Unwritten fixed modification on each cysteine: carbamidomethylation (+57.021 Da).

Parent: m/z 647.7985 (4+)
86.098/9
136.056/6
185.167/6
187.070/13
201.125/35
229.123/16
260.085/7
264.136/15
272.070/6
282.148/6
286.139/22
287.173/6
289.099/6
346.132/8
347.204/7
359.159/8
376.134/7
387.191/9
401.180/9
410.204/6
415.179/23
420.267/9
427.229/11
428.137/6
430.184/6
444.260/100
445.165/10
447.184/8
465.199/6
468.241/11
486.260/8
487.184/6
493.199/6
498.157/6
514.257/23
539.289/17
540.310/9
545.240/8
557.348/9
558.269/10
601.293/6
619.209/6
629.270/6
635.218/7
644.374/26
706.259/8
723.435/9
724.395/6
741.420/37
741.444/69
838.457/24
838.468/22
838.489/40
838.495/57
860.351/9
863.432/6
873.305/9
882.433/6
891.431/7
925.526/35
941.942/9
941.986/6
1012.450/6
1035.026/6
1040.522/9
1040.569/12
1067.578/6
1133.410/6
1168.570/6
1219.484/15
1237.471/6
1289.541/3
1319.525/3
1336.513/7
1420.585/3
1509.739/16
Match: DLGEVSGDSCQASNQDSPPSIPTAR, 99%
Formula: C103H166N32O44S
Calculated mass: 2587.1456 Da
Matched intensity: 50%
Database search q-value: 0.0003
Protein: Outer membrane lipoprotein RcsF (rcsF, P69411)
Protein positions: 65-89
Protein's organism: Escherichia coli
Residues whose order the peaks leave open: D1-L2, G7-S9, C10-A12, S13-N14, T23-R25
Peak assignments: 86.098 [Imm-L/I]; 187.070 [GE internal]; 201.125 [a(2)]; 229.123 [b(2)]; 264.136 [SPP-18 internal]; 282.148 [SPP internal]; 286.139 [b(3)]; 289.099 [CQ internal]; 347.204 [y(3)]; 359.159 [VSGD internal]; 387.191 [a(4)]; 401.180 [QASN internal]; 415.179 [b(4)]; 427.229 [y(4)-17]; 444.260 [y(4)]; 486.260 [a(5)]; 514.257 [b(5)]; 540.310 [y(5)-17]; 557.348 [y(5)]; 601.293 [b(6)]; 644.374 [y(6)]; 724.395 [y(7)-17]; 741.420 [y(7)]; 838.468 [y(8)]; 860.351 [b(9)]; 925.526 [y(9)]; 1040.522 [y(10)]; 1219.484 [b(12)]; 1420.585 [b(14)]

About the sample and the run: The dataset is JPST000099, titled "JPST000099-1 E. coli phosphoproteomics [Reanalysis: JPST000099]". Source organism: Escherichia coli. Recorded for this sample: extract: phosphopeptide enrichment. Protease used: trypsin. The instrument used was TripleTOF 5600.